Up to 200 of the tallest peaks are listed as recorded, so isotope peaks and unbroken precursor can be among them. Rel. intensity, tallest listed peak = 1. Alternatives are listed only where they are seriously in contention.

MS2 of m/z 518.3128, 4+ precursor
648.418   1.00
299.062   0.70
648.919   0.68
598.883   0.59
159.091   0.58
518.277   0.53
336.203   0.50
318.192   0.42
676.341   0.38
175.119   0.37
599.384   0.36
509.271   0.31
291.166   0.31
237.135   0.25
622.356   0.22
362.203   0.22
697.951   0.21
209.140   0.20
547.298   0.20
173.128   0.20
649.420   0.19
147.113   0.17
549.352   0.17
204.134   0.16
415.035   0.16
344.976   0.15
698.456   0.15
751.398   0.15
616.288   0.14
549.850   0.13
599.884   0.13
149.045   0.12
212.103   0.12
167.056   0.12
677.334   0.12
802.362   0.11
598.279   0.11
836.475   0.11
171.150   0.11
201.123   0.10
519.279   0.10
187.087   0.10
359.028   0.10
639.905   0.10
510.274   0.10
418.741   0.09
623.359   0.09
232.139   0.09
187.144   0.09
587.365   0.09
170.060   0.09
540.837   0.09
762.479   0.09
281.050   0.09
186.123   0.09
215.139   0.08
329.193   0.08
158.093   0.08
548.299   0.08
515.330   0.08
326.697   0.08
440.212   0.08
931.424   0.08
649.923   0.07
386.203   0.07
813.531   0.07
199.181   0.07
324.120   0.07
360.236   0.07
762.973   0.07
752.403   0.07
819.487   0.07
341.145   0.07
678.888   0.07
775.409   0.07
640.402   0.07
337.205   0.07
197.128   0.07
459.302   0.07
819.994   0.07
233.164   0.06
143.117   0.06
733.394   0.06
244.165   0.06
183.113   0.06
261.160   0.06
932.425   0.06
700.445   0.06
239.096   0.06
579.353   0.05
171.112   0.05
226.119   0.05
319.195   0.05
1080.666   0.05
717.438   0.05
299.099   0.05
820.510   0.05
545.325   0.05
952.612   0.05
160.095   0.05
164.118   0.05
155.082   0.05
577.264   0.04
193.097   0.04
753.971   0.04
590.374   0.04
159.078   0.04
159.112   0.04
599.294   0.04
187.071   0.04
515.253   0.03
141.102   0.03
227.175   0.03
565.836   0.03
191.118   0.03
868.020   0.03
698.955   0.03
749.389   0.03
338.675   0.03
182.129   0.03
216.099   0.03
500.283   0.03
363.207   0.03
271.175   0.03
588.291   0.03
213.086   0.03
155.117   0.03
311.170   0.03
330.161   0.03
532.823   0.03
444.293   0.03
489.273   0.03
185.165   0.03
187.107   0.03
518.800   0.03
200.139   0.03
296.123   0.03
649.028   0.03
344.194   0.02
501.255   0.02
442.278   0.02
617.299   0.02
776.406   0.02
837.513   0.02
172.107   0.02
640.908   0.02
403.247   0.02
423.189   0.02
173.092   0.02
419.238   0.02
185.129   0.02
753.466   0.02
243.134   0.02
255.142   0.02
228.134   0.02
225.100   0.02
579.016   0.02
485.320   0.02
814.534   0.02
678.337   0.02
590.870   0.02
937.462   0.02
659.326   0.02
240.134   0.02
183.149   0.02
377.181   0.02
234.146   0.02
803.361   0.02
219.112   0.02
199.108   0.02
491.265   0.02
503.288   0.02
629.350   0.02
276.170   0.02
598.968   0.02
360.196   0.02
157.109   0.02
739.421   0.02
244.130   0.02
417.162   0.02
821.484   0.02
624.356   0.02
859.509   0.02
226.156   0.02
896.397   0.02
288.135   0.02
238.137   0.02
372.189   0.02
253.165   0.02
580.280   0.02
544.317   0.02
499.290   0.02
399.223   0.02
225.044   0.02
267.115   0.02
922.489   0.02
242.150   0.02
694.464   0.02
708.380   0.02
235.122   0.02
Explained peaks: 175.119 y1 | 232.139 y2 | 360.236 y3 | 459.302 y4 | 587.365 y5 | 700.445 y6 | 813.531 y7 | 485.320 y8++ | 549.352 y9++ | 598.883 y10++ | 648.418 y11++ | 697.951 y12++ | 762.479 y13++ | 819.487 y14++ | 868.020 y15++ | 579.016 y15+++ | 237.135 b2 | 336.203 b3 | 547.298 b5 | 676.341 b6 | 338.675 b6++ | 775.409 b7 | 629.350 b11++ | 157.109 y1-H2O | 158.093 y1-NH3 | 172.107 y3-NH3++ | 442.278 y4-NH3 | 952.612 y8-NH3 | 1080.666 y9-NH3 | 540.837 y9-NH3++ | 590.374 y10-NH3++ | 639.905 y11-NH3++ | 753.466 y13-H2O++ | 859.509 y15-NH3++ | 318.192 b3-H2O | 330.161 b6-NH3++ | 209.140 a2 | 186.123 int. KG | 197.128 int. VP | 199.181 int. LL-CO | 212.103 int. PN | 227.175 int. LL | 228.134 int. VQ | 242.150 int. LQ | 311.170 int. VPN | 341.145 int. PNE | 440.212 int. VPNE | 238.137 b2 13C | 319.195 b3-H2O 13C | 337.205 b3 13C | 548.299 b5 13C | 549.850 y9++ 13C | 590.870 y10-NH3++ 13C | 599.384 y10++ 13C | 599.884 y10++ 13C2 | 640.402 y11-NH3++ 13C | 640.908 y11-NH3++ 13C2 | 648.919 y11++ 13C | 649.420 y11++ 13C2 | 649.923 y11++ 13C3 | 698.456 y12++ 13C | 698.955 y12++ 13C2 | 776.406 b7 13C | 814.534 y7 13C | 819.994 y14++ 13C
Assignment: HVVPNEVVVQRLLQVKGR (prob. 0.99)
PTMs: none
Molecular formula: C92H160N30O24
Calculated mass: 2069.2222 Da
Cleavages seen: 16 of 17
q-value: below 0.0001
Protein match: Gelsolin (GSN, Q28372)
Protein's organism: Equus caballus
Precursor neutral mass: 2069.222 Da
Looks chimeric with: KAADETWELFASGK, charge 3, m/z 518.26; its peaks: 147.113 y1 | 200.139 b2 | 204.134 y2 | 271.175 b3 | 291.166 y3 | 362.203 y4 | 386.203 b4 | 509.271 y5 | 622.356 y6 | 751.398 y7

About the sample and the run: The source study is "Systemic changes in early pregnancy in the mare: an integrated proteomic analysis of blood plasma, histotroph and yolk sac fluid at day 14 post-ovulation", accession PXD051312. Species sampled: Equus caballus. The proteins underwent trypsin digestion. MS/MS fragmentation: HCD.